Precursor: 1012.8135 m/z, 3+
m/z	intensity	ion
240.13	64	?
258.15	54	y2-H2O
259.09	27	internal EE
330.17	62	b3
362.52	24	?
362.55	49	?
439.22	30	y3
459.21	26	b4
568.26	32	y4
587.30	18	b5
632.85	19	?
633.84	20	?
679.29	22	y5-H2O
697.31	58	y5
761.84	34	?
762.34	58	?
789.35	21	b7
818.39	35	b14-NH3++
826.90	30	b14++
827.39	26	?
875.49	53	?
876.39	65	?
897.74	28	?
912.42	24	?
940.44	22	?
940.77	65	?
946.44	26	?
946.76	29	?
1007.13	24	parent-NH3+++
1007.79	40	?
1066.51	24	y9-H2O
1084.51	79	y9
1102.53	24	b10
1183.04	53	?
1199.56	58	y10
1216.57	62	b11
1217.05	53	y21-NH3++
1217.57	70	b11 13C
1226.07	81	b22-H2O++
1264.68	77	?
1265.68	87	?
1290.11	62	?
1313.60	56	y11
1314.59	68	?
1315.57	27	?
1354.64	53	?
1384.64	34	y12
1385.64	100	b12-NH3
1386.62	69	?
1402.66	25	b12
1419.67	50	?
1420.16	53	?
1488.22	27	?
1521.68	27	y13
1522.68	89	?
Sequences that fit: {"TVEEKSDEAINWLHANDSATKEEYEK": "99%"}
Formula: C130H198N34O50
Explained intensity: 45%
Protein: Heat shock cognate 70 kDa protein 2 (hspE-1, Q557E0)
Position in protein: 568-593
Measured neutral mass: 3035.419 Da

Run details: The sample analysed here came from Dictyostelium discoideum. The enzyme used for digestion was trypsin. These are HCD spectra acquired on Q Exactive.